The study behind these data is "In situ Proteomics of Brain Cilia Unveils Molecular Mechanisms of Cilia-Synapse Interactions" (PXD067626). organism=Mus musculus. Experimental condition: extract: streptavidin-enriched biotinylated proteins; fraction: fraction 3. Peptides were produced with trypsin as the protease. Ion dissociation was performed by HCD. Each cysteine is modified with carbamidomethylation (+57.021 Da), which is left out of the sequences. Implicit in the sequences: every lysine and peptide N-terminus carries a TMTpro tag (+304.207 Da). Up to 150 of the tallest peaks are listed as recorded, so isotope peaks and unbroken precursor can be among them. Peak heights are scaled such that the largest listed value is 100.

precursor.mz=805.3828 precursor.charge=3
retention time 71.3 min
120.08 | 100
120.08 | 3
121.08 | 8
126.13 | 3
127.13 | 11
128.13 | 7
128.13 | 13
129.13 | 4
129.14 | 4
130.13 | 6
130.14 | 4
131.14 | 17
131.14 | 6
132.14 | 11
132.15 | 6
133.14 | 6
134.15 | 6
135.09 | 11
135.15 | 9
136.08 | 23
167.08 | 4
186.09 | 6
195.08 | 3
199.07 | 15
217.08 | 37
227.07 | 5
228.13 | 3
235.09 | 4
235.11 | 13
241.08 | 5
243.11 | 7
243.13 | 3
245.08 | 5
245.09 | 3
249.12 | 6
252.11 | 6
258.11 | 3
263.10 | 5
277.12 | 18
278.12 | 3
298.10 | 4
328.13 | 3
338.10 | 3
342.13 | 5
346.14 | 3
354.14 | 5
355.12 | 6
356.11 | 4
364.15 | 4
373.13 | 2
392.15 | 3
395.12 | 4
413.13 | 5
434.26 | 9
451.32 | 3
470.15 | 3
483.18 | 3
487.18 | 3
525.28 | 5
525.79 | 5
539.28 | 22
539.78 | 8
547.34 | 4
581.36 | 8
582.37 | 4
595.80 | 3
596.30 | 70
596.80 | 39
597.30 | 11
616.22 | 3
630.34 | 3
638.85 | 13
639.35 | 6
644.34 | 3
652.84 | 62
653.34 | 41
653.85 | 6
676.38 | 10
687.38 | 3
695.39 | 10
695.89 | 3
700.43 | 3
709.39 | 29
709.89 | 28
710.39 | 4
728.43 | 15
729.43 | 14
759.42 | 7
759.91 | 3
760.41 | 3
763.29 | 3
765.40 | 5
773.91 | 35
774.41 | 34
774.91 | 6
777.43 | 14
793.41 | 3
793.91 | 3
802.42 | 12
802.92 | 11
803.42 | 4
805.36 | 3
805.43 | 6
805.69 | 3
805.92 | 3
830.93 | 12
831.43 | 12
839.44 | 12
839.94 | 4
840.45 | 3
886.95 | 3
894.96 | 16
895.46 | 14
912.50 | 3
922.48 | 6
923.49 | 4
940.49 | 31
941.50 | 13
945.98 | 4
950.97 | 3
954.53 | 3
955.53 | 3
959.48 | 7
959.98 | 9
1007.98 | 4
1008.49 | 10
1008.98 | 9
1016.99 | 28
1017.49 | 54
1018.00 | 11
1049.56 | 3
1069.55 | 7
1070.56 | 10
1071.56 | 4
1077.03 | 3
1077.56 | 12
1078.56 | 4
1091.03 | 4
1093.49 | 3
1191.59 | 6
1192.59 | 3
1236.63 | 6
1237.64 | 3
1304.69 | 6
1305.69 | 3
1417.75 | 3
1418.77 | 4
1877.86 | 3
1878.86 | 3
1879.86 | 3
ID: EIETYHNLLEGGQEDFES
Chance of being right: 0.99
PTMs: only the fixed ones
Chemical formula: C99[13C]7H157N23[15N]2O39
Precursor error: +0.8 ppm
Intensity explained: 79%
Bonds covered: 16 of 17
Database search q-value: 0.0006
Source protein: Keratin, type I cytoskeletal 9 (KRT9, P35527)
Residues: 450-467
Species: Homo sapiens
Observed mass: 2413.127 Da
Order taken from the database: E17-S18
Peaks accounted for: 120.08 immonium F, 121.08 immonium F isotope, 126.13 reporter ion, 127.13 reporter ion, 128.13 reporter ion, 128.13 reporter ion, 129.13 reporter ion, 129.14 reporter ion, 130.13 reporter ion, 130.14 reporter ion, 131.14 reporter ion, 131.14 reporter ion, 132.14 reporter ion, 132.15 reporter ion, 133.14 reporter ion, 134.15 reporter ion, 135.15 reporter ion, 136.08 immonium Y, 186.09 internal-GQ, 217.08 y2-H2O, 227.07 internal-ED-H2O, 228.13 internal-NL, 235.09 y2, 235.11 internal-DF-CO, 243.11 internal-GGQ, 243.13 internal-IE, 245.08 internal-ED, 249.12 internal-FE-CO, 252.11 internal-HN, 258.11 internal-QE, 263.10 internal-DF, 277.12 internal-FE, 278.12 internal-FE isotope, 355.12 internal-QED-H2O, 364.15 y3-H2O, 373.13 internal-QED, 392.15 internal-EDF, 434.26 b1, 539.28 b6++, 539.78 b6++ isotope, 547.34 b2, 596.30 b7++, 596.80 b7++ isotope, 597.30 b7++ 2nd isotope, 644.34 b8-NH3++, 652.84 b8++, 653.34 b8++ isotope, 653.85 b8++ 2nd isotope, 676.38 b3, 709.39 b9++, 709.89 b9++ isotope, 710.39 b9++ 2nd isotope, 759.42 b4-H2O, 765.40 b10-NH3++, 773.91 b10++, 774.41 b10++ isotope, 774.91 b10++ 2nd isotope, 777.43 b4, 793.41 b11-H2O++, 793.91 b11-H2O++ isotope, 802.42 b11++, 802.92 b11++ isotope, 803.42 b11++ 2nd isotope, 830.93 b12++, 831.43 b12++ isotope, 894.96 b13++, 895.46 b13++ isotope, 912.50 a5, 922.48 b5-H2O, 923.49 b5-H2O isotope, 940.49 b5, 941.50 b5 isotope, 950.97 b14-NH3++, 959.48 b14++, 959.98 b14++ isotope, 1007.98 b15-H2O++, 1008.49 b15-NH3++, 1008.98 b15-NH3++ isotope, 1016.99 b15++, 1017.49 b15++ isotope, 1018.00 b15++ 2nd isotope, 1049.56 a6, 1077.56 b6, 1078.56 b6 isotope, 1191.59 b7, 1192.59 b7 isotope, 1304.69 b8, 1305.69 b8 isotope